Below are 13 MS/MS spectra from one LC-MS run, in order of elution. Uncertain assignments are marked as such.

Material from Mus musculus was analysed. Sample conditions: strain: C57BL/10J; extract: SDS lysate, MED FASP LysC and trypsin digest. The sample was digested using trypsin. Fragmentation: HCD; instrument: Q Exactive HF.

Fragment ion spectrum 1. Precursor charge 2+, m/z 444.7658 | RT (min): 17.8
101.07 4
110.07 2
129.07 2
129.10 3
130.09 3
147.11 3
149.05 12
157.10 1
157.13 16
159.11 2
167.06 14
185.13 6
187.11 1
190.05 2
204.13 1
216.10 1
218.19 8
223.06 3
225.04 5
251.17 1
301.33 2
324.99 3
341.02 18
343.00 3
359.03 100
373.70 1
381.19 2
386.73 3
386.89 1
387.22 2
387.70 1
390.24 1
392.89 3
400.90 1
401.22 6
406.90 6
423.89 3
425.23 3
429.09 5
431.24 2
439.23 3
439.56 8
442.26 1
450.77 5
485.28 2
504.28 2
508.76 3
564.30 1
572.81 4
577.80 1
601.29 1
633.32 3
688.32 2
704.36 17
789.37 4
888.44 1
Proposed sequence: QSLRTVGK (65%)
Measured neutral mass: 887.517 Da
Fragment ions:
y1 147.11
y2 204.13
b2 216.10
b4 485.28
y1-H2O 129.10
y1-NH3 130.09
y2-NH3 187.11
y4-NH3 387.22
a1 101.07
Apparently also in the isolation window: ALAENSGVK, 2+, precursor 444.74. Ions: b2 185.13, y4 390.24, y5 504.28, y6 633.32, y7 704.36

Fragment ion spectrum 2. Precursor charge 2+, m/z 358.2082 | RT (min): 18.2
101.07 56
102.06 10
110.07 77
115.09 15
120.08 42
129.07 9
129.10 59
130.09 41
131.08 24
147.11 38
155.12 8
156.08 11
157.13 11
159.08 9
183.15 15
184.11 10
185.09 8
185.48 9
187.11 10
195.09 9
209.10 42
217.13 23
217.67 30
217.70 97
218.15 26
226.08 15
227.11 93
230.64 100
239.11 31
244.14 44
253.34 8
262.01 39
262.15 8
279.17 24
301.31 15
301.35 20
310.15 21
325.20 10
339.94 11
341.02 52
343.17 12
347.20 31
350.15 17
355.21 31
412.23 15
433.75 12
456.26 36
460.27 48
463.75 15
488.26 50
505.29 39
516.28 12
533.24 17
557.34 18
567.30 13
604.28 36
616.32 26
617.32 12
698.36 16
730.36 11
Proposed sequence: KASPNAK (40%)
Measured neutral mass: 714.402 Da
Fragment ions:
y1 147.11
y2 218.15
y5 516.28
y1-H2O 129.10
y1-NH3 130.09

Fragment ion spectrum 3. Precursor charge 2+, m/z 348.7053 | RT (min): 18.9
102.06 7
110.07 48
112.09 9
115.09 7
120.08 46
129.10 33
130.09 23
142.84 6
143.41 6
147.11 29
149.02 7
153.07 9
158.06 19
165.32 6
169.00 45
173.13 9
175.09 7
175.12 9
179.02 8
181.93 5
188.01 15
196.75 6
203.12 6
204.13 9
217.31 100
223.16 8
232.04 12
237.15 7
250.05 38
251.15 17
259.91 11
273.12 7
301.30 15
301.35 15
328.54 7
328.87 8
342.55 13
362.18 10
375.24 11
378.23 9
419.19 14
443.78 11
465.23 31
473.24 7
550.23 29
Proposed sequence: unknown
Measured neutral mass: 695.396 Da

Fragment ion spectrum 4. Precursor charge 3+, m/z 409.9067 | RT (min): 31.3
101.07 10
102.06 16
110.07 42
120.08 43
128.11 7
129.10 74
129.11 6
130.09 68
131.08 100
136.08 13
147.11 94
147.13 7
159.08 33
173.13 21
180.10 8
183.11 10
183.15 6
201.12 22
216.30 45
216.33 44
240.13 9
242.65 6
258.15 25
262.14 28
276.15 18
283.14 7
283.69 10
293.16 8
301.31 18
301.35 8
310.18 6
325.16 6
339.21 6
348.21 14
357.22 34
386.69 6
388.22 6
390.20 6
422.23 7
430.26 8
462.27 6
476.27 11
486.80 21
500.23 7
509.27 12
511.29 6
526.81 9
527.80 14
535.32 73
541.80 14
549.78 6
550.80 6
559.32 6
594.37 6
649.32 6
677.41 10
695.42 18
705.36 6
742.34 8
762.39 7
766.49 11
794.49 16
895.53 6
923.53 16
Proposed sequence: SAPLRQVTVEK (95%)
Intensity explained: 56% | Bonds covered: 6 of 10 | Protein: 480-kDa ankyrinG (Ank3, W6PPR4) | Organism: Mus musculus | Measured neutral mass: 1226.698 Da
Fragment ions:
y1 147.11
y2 276.15
y4 476.27
y7++ 430.26
y8++ 486.80
y9++ 535.32
b2 159.08
y1-H2O 129.10
y1-NH3 130.09
y2-H2O 258.15
y3-H2O 357.22
y9-NH3++ 526.81
a2 131.08
int. VT-CO 173.13
int. VT-H2O 183.11
int. VT 201.12
int. PLRQV 594.37
int. PLRQVT 695.42
imm Q 101.07
imm E 102.06
imm R 129.11

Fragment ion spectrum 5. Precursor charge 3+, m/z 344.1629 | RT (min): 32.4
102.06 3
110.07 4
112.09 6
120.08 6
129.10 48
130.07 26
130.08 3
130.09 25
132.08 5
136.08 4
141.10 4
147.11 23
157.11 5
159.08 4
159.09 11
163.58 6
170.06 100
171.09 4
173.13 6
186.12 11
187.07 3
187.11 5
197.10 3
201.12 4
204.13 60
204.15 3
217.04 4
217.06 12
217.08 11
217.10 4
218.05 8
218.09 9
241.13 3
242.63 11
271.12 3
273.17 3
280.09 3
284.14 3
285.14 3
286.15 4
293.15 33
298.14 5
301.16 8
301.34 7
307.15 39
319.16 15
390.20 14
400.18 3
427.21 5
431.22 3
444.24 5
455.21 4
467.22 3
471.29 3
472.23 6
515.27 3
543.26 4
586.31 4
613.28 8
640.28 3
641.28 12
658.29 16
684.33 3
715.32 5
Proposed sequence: no confident match
Measured neutral mass: 1029.467 Da

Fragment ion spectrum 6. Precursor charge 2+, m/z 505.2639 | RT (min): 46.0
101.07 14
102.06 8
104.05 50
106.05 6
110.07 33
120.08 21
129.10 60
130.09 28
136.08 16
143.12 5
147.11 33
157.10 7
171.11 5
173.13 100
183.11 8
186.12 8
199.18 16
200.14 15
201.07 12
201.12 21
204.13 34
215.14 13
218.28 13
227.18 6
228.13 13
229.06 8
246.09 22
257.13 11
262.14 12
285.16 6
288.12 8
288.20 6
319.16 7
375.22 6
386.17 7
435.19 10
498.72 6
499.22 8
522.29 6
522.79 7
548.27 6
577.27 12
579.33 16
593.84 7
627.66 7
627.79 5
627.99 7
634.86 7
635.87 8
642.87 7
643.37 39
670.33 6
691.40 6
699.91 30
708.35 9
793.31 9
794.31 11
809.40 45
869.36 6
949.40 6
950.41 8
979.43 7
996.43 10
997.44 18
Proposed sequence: TVTGEFIDK (95%)
Intensity explained: 39% | Bonds covered: 6 of 8 | Protein: Immunoglobulin superfamily member 3 (Igsf3, Q6ZQA6) | Organism: Mus musculus | Measured neutral mass: 1008.513 Da
Fragment ions:
y1 147.11
y2 262.14
y3 375.22
y4 522.29
y6 708.35
y7 809.40
b2 201.12
y1-H2O 129.10
y1-NH3 130.09
b2-H2O 183.11
a2 173.13
int. TGE 288.12
int. TGEF 435.19
imm E 102.06
imm F 120.08

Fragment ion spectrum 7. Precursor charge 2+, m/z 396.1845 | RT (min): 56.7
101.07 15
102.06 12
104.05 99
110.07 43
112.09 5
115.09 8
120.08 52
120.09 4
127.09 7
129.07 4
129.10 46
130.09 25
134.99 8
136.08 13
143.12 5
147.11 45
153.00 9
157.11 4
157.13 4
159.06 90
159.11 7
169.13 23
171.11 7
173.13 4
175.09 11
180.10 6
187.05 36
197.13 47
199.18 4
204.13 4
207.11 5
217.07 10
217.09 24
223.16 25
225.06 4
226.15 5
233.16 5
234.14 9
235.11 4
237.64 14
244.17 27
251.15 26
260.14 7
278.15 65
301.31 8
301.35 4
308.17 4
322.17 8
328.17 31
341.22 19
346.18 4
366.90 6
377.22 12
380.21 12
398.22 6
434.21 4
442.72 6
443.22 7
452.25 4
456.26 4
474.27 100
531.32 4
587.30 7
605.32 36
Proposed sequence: no confident match
Measured neutral mass: 790.354 Da

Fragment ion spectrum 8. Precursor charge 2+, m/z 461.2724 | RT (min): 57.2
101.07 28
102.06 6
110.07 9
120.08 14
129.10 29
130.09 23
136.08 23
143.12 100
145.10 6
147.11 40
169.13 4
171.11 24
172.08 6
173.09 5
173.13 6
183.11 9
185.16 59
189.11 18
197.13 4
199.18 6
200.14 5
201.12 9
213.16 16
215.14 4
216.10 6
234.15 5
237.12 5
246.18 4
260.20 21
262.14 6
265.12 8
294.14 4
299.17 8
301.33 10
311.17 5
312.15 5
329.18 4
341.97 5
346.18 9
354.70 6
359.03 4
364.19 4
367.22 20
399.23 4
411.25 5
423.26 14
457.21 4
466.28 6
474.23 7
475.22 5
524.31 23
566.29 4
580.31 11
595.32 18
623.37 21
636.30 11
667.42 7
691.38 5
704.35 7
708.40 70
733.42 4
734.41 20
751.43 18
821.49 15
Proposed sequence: no reliable match
Measured neutral mass: 920.530 Da

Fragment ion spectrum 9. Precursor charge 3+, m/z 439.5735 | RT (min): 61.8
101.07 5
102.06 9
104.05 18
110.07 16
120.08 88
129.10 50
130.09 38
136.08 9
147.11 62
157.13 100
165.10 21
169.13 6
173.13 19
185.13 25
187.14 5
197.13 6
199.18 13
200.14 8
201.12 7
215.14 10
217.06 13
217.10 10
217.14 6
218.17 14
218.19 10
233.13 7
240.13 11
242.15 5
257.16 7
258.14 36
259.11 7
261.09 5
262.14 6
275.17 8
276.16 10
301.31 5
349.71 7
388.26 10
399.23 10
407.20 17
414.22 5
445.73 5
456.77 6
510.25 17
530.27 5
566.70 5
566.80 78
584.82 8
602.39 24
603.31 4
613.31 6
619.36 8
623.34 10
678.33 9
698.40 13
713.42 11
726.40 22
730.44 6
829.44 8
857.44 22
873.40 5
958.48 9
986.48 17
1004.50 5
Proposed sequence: none found
Measured neutral mass: 1315.699 Da

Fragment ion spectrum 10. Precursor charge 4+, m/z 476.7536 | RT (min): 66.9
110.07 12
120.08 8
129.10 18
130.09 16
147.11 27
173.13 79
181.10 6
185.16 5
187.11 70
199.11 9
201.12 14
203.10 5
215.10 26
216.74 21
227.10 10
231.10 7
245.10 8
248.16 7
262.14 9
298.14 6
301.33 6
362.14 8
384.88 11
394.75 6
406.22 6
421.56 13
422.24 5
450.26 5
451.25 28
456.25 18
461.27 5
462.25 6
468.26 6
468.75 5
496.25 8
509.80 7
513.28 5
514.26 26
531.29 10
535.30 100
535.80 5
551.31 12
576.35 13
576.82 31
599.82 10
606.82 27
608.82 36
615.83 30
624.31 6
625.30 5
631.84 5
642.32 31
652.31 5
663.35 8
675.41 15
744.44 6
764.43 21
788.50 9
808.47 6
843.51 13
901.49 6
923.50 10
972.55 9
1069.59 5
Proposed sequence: ERLDQPM[+15.9949]TEIVSRVSK (90%)
Intensity explained: 21% | Bonds covered: 7 of 15 | Protein: Ubiquitin-like modifier-activating enzyme 1 (Uba1, Q02053) | Organism: Mus musculus | Measured neutral mass: 1902.985 Da
Fragment ions:
y1 147.11
y5 576.35
y6 675.41
y7 788.50
y7++ 394.75
y9++ 509.80
y11++ 631.84
y11+++ 421.56
b4 514.26
b5 642.32
y1-H2O 129.10
y1-NH3 130.09
b4-H2O 496.25
b5-H2O 624.31
Apparently also in the isolation window: DVM[+15.9949]PEVNRVLDK, 3+, precursor 477.58. Ions: b2 215.10, y2 262.14, b3 362.14, y7 843.51, y8 972.55, y9 1069.59

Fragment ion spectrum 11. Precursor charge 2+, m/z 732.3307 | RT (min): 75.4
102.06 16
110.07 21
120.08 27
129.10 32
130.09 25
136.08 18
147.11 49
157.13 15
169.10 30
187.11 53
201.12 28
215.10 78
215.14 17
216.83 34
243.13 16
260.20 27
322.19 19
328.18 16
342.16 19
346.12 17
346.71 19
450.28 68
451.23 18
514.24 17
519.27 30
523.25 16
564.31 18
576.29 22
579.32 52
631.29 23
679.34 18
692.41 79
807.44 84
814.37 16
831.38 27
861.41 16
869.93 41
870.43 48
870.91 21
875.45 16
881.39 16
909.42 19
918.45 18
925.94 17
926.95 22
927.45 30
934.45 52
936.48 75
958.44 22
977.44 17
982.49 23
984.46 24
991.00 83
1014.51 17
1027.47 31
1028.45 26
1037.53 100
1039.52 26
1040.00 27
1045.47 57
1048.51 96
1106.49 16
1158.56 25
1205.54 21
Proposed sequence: none found
Measured neutral mass: 1462.647 Da
Several fragments fit a peptide of similar m/z: ALEHFTDLYDIK, 2+, precursor 732.87. Ions: y1 147.11, y2 260.20, b4 451.23, b7 814.37, b8 927.45, y8 1014.51, b10 1205.54

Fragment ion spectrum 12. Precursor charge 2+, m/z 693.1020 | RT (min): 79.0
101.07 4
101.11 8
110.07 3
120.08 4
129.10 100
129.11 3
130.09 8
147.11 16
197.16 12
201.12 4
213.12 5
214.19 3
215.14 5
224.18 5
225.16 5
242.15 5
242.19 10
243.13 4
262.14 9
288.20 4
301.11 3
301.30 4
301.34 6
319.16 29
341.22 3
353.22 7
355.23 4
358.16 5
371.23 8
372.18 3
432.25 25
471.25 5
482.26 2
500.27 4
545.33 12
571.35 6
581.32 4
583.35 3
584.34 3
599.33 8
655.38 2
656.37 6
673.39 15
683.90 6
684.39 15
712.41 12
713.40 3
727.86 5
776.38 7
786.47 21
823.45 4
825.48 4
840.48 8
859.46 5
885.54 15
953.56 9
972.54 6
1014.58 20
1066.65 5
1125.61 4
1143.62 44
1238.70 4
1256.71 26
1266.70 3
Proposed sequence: unknown
Measured neutral mass: 1384.189 Da

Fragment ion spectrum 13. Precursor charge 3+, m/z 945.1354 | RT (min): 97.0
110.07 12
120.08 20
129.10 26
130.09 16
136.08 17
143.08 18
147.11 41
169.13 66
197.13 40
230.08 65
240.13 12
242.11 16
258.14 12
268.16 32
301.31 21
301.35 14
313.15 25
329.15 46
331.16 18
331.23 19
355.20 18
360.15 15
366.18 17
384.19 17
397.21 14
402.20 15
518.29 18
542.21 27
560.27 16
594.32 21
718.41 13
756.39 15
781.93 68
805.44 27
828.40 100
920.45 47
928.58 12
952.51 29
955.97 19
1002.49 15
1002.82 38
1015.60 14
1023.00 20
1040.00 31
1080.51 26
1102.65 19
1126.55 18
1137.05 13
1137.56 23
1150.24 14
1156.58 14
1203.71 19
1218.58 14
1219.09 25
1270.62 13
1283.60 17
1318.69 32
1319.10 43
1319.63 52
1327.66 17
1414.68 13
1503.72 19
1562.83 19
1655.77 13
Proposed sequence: not identified
Measured neutral mass: 2832.384 Da